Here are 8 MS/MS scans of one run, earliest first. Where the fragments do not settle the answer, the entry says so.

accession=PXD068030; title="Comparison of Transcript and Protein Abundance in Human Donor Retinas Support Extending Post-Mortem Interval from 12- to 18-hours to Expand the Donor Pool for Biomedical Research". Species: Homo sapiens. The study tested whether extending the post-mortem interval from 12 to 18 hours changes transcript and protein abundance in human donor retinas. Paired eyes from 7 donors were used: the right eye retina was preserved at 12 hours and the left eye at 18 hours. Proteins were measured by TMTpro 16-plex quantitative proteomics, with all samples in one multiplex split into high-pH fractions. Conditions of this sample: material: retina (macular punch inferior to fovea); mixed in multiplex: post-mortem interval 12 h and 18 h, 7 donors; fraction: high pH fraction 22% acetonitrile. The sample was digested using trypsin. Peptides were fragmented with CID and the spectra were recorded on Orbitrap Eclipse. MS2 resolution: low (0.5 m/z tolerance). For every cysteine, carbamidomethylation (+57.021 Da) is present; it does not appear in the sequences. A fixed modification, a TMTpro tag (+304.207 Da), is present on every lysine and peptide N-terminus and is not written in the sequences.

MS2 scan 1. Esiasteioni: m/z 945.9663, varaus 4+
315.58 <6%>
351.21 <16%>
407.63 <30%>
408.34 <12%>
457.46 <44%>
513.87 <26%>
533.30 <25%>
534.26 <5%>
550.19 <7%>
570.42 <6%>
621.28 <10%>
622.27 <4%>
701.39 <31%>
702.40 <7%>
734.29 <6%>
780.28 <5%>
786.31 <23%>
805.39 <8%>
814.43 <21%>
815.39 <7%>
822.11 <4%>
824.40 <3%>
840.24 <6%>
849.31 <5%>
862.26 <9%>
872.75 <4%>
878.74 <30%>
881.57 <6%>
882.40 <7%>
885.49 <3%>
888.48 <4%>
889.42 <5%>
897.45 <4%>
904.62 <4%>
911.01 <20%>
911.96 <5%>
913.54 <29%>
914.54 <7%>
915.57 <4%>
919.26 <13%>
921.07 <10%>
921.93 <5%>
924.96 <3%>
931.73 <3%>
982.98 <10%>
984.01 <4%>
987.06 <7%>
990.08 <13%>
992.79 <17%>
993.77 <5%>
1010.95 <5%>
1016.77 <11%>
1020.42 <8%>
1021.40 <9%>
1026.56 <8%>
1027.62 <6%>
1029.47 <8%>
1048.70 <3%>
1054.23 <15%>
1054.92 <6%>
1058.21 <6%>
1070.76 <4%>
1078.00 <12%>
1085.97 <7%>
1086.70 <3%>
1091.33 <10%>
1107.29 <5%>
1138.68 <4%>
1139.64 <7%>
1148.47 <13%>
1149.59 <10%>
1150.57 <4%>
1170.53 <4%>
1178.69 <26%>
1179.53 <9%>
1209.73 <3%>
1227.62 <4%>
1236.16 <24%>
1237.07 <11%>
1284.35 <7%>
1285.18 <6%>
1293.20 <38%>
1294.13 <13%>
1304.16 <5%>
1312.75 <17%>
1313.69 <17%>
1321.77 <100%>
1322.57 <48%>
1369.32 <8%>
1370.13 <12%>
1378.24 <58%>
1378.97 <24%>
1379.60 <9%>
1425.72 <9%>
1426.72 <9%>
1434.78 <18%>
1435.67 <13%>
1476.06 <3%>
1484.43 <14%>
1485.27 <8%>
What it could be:
1. NNPAIVIIGNN(+0.98)GQIHYDHQNDGASQALASCQR (prob. 0.90)
Ion assignments: 351.21 [b4(2+)], 457.46 [b6(2+)], 533.30 [b2], 534.26 [b2 iso1], 550.19 [y4], 621.28 [y5], 622.27 [y5 iso1], 701.39 [b4], 702.40 [b4 iso1], 734.29 [y6], 786.31 [y21(3+)], 805.39 [y7], 814.43 [b5], 815.39 [b5 iso1], 913.54 [b6], 914.54 [b6 iso1], 919.26 [y25(3+)], 990.08 [y27(3+)], 1016.77 [b26(3+)], 1026.56 [b7], 1027.62 [b7 iso1], 1029.47 [y18(2+)], 1054.23 [b27(3+)], 1085.97 [y19(2+)], 1138.68 [b18(2+)], 1139.64 [b8], 1148.47 [y11], 1149.59 [y11 iso1], 1178.69 [y21(2+) or b9-H2O], 1236.16 [y22(2+)], 1293.20 [y23(2+)], 1312.75 [y24-H2O(2+)], 1321.77 [y24(2+)], 1369.32 [y25-H2O(2+)], 1378.24 [y25(2+)], 1425.72 [b11 or y26-H2O(2+)], 1434.78 [y26(2+)], 1484.43 [y27(2+)]

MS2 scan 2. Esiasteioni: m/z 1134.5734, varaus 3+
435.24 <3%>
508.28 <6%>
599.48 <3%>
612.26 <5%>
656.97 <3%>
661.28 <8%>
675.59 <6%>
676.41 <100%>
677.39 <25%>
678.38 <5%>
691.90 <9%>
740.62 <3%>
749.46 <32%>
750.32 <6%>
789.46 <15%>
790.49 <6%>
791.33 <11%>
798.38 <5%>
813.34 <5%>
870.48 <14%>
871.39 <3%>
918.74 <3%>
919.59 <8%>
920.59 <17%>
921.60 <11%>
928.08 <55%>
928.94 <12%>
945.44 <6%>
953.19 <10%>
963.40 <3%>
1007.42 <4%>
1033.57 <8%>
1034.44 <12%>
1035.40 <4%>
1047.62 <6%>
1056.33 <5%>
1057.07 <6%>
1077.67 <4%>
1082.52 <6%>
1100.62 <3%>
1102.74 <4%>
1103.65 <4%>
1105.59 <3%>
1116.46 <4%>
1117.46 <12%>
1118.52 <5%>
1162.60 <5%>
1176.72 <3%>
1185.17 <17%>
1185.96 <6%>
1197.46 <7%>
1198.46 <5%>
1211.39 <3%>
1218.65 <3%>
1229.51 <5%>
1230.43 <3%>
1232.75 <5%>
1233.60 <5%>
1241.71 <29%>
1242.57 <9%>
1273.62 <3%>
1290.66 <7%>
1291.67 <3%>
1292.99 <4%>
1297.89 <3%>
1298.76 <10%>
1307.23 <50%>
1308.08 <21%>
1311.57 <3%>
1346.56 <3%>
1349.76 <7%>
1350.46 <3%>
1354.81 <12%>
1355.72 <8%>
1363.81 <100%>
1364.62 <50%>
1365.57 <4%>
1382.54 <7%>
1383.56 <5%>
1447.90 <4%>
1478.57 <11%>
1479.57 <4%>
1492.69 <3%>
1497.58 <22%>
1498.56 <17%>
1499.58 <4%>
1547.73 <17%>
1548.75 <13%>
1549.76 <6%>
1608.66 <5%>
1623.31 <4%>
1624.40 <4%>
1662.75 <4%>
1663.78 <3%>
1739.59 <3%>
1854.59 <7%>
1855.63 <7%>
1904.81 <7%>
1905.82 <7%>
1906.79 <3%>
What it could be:
1. GGPPGQFHDNAN(+0.98)GGQN(+0.98)GTVQEIMIPAGK (prob. 0.95)
Ion assignments: 508.28 [y2], 676.41 [y4], 677.39 [y4 iso1], 691.90 [b11(2+)], 749.46 [b12(2+)], 789.46 [y5], 790.49 [y5 iso1], 798.38 [b6], 870.48 [b15(2+)], 920.59 [y6], 921.60 [y6 iso1], 928.08 [b16(2+)], 945.44 [b7], 953.19 [y16(2+)], 1033.57 [y7], 1082.52 [b8], 1162.60 [y8], 1185.17 [b21(2+)], 1197.46 [b9], 1198.46 [b9 iso1], 1241.71 [b22(2+)], 1273.62 [y9-NH3], 1290.66 [y9], 1291.67 [y9 iso1], 1307.23 [b23(2+)], 1311.57 [b10], 1354.81 [b24-H2O(2+)], 1363.81 [b24(2+)], 1382.54 [b11], 1383.56 [b11 iso1], 1497.58 [b12], 1498.56 [b12 iso1], 1547.73 [y12], 1548.75 [y12 iso1], 1662.75 [y13], 1663.78 [y13 iso1]

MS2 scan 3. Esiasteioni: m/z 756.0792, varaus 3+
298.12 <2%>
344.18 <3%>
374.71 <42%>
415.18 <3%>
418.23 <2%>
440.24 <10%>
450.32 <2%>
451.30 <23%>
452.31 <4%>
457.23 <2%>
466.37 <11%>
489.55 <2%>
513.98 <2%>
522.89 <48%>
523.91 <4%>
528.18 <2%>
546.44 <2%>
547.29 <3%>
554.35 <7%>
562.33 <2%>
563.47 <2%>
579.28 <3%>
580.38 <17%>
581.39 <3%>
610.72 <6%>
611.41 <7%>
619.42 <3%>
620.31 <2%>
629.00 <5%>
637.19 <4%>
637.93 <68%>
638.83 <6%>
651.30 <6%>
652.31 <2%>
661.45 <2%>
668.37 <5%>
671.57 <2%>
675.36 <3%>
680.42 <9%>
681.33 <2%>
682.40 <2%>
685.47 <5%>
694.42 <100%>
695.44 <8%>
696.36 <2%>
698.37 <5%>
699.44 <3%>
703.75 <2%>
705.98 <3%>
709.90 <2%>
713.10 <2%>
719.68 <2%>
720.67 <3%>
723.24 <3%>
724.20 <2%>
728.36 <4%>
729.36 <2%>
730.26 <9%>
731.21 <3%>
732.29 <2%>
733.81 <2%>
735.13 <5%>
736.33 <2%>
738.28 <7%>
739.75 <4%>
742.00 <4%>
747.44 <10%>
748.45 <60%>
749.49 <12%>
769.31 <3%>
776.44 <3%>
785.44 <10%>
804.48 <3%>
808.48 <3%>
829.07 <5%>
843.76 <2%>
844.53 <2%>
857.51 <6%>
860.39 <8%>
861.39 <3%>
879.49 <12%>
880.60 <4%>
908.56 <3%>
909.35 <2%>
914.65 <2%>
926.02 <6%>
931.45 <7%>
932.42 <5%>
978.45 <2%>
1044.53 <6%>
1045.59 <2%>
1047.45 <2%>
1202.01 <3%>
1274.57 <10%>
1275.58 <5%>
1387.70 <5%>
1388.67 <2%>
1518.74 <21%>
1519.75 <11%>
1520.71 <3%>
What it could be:
1. LEQGQAIDDLMPAQ(+0.98)K (prob. 0.95)
Ion assignments: 374.71 [y4(2+)], 418.23 [b1], 440.24 [y5(2+)], 451.30 [y1], 452.31 [y1 iso1], 466.37 [b6(2+)], 522.89 [b7(2+)], 547.29 [b2], 554.35 [y7(2+)], 580.38 [y2], 581.39 [y2 iso1], 637.93 [b9(2+)], 651.30 [y3], 652.31 [y3 iso1], 668.37 [y9(2+)], 675.36 [b3], 694.42 [b10(2+)], 748.45 [y4], 749.49 [y4 iso1], 808.48 [b12(2+)], 860.39 [b5 or y13(2+)], 879.49 [y5], 880.60 [y5 iso1], 908.56 [b14(2+)], 931.45 [b6], 932.42 [b6 iso1], 1044.53 [b7], 1045.59 [b7 iso1], 1274.57 [b9], 1275.58 [b9 iso1], 1387.70 [b10], 1518.74 [b11], 1519.75 [b11 iso1]

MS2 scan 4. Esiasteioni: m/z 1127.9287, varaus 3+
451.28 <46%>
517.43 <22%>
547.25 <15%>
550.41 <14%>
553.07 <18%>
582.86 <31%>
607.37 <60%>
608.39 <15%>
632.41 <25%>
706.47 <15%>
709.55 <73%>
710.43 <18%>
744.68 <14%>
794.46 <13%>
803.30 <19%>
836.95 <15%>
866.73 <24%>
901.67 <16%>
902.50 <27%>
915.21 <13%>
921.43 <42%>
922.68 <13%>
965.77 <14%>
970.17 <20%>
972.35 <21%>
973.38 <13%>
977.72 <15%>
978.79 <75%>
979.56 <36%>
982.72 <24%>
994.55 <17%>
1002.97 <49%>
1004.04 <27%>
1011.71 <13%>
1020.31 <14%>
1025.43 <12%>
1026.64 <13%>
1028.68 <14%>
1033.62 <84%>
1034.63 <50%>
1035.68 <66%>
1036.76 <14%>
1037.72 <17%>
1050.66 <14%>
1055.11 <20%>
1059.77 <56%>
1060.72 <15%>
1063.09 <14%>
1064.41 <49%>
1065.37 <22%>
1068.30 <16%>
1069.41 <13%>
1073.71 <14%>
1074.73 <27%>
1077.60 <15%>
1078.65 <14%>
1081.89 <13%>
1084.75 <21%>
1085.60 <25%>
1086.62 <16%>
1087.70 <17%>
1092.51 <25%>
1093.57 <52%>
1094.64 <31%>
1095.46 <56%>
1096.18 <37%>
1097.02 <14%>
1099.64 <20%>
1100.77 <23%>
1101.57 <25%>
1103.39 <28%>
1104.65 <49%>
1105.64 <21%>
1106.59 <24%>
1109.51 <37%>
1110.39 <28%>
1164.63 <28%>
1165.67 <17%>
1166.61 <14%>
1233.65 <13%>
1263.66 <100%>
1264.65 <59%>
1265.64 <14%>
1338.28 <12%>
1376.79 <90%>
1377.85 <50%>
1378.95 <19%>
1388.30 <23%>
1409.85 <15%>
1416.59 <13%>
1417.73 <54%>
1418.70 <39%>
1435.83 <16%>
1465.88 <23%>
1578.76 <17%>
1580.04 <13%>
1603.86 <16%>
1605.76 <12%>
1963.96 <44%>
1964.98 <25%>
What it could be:
1. GDGPYSLVAVIN(+0.98)SAQDAPSEAPTEVGVK via the M+1 peak (prob. 0.65)
2. GDGPYSLVAVINSAQ(+0.98)DAPSEAPTEVGVK via the M+1 peak (prob. 0.25)
Ion assignments (top candidate): 451.28 [y1], 517.43 [y7(2+)], 550.41 [y2], 607.37 [y3], 608.39 [y3 iso1], 706.47 [y4], 709.55 [y11(2+)], 794.46 [b5], 866.73 [y14(2+)], 982.72 [b17(2+)], 994.55 [b7], 1002.97 [y17(2+)], 1033.62 [y7], 1034.63 [y7 iso1], 1050.66 [y18-H2O(2+)], 1059.77 [y18(2+)], 1074.73 [b19(2+)], 1093.57 [b8], 1094.64 [b8 iso1], 1104.65 [y8], 1105.64 [y8 iso1], 1109.51 [y19(2+)], 1164.63 [b9], 1165.67 [b9 iso1], 1233.65 [y9], 1263.66 [b10], 1264.65 [b10 iso1], 1338.28 [b24(2+)], 1376.79 [b11], 1377.85 [b11 iso1], 1417.73 [y11], 1418.70 [y11 iso1], 1465.88 [b27(2+)], 1578.76 [b13], 1603.86 [y13], 1963.96 [b17], 1964.98 [b17 iso1]

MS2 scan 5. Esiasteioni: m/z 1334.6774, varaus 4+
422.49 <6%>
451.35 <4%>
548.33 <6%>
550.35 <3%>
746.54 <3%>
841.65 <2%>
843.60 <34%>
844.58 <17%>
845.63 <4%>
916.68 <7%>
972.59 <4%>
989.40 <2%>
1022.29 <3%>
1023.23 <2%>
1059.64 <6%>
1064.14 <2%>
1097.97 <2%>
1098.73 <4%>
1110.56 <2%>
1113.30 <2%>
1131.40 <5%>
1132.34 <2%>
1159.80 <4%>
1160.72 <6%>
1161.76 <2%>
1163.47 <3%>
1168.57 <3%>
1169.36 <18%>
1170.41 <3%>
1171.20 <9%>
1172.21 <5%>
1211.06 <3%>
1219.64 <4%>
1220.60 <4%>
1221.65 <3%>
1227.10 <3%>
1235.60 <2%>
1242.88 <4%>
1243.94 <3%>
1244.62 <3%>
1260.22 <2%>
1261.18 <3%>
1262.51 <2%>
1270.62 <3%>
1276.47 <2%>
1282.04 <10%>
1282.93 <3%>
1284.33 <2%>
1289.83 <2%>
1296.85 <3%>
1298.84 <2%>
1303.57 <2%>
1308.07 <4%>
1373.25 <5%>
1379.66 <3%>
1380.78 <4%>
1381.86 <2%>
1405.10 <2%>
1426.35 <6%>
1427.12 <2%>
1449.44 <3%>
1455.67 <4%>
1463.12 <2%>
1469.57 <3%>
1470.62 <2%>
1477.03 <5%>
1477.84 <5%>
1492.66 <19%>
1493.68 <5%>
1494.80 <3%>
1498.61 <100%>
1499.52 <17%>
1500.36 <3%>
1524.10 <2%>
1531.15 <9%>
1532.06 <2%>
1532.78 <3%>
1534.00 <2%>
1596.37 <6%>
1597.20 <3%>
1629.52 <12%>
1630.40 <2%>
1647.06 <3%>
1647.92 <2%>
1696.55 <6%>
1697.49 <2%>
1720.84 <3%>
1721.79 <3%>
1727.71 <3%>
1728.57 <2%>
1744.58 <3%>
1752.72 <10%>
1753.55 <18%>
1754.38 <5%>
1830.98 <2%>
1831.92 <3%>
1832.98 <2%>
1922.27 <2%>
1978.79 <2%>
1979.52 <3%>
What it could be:
1. QDM(+15.99)GEEAEEEPQKVN(+0.98)GEVSHVDIDVLPQIICCSEPPVVK via the M+2 peak (prob. 0.55)
2. QDM(+15.99)GEEAEEEPQKVNGEVSHVDIDVLPQIICCSEPPVVK via the M+3 peak (prob. 0.15)
3. Q(+0.98)DM(+15.99)GEEAEEEPQKVNGEVSHVDIDVLPQIICCSEPPVVK via the M+2 peak (prob. 0.10)
Deamidation and a 13C precursor both add about 1 Da.
Ion assignments (top candidate): 451.35 [y1], 548.33 [b2], 550.35 [y2], 746.54 [y4], 843.60 [y5], 844.58 [y5 iso1], 1059.64 [y7], 1219.64 [y8], 1379.66 [y9], 1469.57 [y23(2+)], 1492.66 [y10], 1493.68 [y10 iso1], 1752.72 [b26(2+)], 1830.98 [y13], 1831.92 [y13 iso1]

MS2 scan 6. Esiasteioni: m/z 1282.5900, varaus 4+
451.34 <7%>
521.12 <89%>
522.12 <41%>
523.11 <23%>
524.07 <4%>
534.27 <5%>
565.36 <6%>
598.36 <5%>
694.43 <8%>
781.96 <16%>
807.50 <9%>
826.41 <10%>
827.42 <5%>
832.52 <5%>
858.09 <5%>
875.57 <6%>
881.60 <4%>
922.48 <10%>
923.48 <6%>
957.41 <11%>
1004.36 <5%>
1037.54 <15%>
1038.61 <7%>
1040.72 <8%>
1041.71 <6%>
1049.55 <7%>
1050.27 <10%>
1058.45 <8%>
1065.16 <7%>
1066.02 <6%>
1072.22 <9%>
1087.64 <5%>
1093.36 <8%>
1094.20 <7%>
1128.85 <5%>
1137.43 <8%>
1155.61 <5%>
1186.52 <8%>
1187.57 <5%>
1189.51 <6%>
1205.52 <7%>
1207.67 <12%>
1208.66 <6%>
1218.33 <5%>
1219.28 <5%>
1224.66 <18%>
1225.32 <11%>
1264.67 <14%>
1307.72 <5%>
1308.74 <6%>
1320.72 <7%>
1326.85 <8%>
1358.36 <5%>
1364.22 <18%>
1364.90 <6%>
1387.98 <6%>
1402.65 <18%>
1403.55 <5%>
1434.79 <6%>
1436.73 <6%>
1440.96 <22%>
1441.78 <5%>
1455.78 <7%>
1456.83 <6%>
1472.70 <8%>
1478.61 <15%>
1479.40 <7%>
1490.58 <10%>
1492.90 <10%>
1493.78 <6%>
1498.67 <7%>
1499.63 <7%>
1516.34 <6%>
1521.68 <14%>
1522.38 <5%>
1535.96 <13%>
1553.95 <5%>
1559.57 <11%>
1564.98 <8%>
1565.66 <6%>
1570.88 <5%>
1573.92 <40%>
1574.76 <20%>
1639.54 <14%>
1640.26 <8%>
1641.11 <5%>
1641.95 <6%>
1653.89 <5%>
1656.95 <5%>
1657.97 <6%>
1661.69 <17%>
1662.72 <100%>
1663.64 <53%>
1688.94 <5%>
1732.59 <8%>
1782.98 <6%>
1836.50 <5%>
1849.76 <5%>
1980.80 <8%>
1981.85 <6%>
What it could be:
1. NDYEMTFNNETSVMPCEDDHHLPTVQFDFTGIDDLENK via the M+1 peak (prob. 0.98)
Ion assignments: 451.34 [y1], 534.27 [b2], 565.36 [y2], 694.43 [y3], 781.96 [b10(2+)], 807.50 [y4], 826.41 [b4], 827.42 [b4 iso1], 922.48 [y5], 957.41 [b5], 1037.54 [y6], 1038.61 [y6 iso1], 1058.45 [b6], 1072.22 [y16(2+)], 1137.43 [b26(3+)], 1186.52 [b27(3+)], 1205.52 [b7], 1207.67 [y8], 1208.66 [y8 iso1], 1224.66 [b28(3+)], 1308.74 [y9], 1364.22 [b32(3+)], 1402.65 [b33(3+)], 1440.96 [b34(3+)], 1455.78 [y10], 1456.83 [y10 iso1], 1478.61 [b35(3+)], 1492.90 [b22(2+)], 1521.68 [b36(3+)], 1559.57 [b37(3+)], 1570.88 [y11], 1573.92 [y24(2+)], 1639.54 [y25(2+)], 1688.94 [y26(2+)], 1782.98 [y28(2+)], 1836.50 [b28(2+)], 1849.76 [b13], 1980.80 [b14], 1981.85 [b14 iso1]

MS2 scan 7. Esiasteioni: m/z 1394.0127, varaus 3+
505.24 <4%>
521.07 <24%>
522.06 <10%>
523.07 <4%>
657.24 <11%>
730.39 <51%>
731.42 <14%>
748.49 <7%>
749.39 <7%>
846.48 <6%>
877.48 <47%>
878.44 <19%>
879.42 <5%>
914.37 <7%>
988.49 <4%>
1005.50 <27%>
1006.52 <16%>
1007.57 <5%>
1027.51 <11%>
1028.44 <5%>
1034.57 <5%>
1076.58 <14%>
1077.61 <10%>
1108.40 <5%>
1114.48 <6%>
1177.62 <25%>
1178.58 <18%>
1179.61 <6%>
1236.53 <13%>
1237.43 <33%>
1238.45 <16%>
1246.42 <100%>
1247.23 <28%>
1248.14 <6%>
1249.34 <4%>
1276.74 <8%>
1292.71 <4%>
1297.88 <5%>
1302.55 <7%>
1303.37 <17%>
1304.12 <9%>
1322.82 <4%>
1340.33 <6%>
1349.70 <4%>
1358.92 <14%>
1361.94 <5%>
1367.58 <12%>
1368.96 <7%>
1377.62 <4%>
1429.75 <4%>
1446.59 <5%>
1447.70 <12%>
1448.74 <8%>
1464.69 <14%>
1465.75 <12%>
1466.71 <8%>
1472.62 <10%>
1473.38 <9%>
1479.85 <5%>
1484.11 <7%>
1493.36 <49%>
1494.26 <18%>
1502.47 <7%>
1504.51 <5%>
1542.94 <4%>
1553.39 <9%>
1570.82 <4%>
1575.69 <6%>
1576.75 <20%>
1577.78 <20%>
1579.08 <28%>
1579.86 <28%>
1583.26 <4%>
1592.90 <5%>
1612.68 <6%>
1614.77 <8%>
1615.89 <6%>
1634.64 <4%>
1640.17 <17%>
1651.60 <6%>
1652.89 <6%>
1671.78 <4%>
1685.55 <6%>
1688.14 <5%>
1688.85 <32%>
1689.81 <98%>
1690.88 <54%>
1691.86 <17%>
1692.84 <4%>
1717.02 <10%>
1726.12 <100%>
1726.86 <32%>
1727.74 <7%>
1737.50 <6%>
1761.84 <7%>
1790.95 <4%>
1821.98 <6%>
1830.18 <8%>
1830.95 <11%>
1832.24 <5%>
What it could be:
1. VTEDEN(+0.98)DEPIEIPSEDDGTVLLSTVTAQFPGACGLR (prob. 0.50)
2. VTEDENDEPIEIPSEDDGTVLLSTVTAQFPGACGLR via the M+1 peak (prob. 0.05)
Deamidation and a 13C precursor both add about 1 Da.
Ion assignments (top candidate): 730.39 [y7], 877.48 [y8], 988.49 [y9-NH3], 1005.50 [y9], 1006.52 [y9 iso1], 1076.58 [y10], 1077.61 [y10 iso1], 1177.62 [y11], 1178.58 [y11 iso1], 1236.53 [b20-H2O(2+)], 1237.43 [b8], 1238.45 [b8 iso1], 1246.42 [y24(2+)], 1276.74 [y12], 1349.70 [b22-H2O(2+)], 1367.58 [y26(2+)], 1377.62 [y13], 1429.75 [b10-H2O], 1447.70 [b10], 1448.74 [b10 iso1], 1464.69 [y14], 1465.75 [y14 iso1], 1472.62 [y28(2+)], 1493.36 [b25-H2O(2+)], 1576.75 [b11], 1577.78 [y15], 1671.78 [b12-H2O], 1689.81 [b12], 1690.88 [y16], 1691.86 [y16 iso1], 1717.02 [b29-H2O(2+)], 1726.12 [b29(2+)]

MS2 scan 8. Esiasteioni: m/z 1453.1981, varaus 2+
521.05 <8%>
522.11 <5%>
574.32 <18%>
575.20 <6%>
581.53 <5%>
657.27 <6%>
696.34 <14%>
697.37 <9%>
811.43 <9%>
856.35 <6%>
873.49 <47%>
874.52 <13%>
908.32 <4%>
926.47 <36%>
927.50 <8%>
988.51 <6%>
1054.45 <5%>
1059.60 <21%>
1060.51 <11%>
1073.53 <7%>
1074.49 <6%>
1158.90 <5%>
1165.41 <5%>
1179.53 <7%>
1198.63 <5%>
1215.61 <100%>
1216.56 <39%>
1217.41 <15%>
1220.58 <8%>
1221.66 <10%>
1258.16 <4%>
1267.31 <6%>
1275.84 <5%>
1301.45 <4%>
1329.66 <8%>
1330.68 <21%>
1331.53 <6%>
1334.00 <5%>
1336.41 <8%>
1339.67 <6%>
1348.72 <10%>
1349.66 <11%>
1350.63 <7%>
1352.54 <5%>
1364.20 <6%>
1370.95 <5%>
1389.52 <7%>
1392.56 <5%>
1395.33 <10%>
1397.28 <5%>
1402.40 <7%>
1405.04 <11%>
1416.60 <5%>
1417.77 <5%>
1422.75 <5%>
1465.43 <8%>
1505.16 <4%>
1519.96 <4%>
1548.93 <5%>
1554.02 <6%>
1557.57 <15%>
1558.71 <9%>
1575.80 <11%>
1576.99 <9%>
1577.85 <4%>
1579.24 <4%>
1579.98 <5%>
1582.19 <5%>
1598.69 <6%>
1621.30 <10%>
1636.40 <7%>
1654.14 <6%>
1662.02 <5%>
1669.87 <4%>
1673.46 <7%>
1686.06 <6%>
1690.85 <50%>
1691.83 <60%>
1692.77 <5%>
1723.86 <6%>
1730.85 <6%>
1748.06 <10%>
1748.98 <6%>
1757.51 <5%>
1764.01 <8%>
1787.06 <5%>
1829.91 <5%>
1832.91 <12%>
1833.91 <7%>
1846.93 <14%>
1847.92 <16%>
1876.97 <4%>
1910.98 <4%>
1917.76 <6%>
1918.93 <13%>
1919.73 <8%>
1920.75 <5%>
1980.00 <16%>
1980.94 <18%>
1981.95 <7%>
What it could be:
1. IYDDDFFQNLDGVAN(+0.98)ALDNVDAR (prob. 0.85)
2. IYDDDFFQNLDGVANALDN(+0.98)VDAR (prob. 0.10)
The fragments leave the site open.
Ion assignments (top candidate): 574.32 [y5], 575.20 [y5 iso1], 581.53 [b2], 696.34 [b3], 811.43 [b4], 873.49 [y8], 874.52 [y8 iso1], 926.47 [b5], 927.50 [b5 iso1], 988.51 [y9], 1059.60 [y10], 1060.51 [y10 iso1], 1073.53 [b6], 1198.63 [y12-NH3], 1215.61 [y12], 1216.56 [y12 iso1], 1220.58 [b7], 1330.68 [y13 or b8-H2O], 1348.72 [b8], 1575.80 [b10], 1576.99 [b10 iso1], 1690.85 [b11], 1691.83 [b11 iso1], 1730.85 [b12-NH3], 1829.91 [b13-NH3], 1832.91 [y17], 1833.91 [y17 iso1], 1846.93 [b13], 1847.92 [b13 iso1], 1980.00 [y18], 1980.94 [y18 iso1]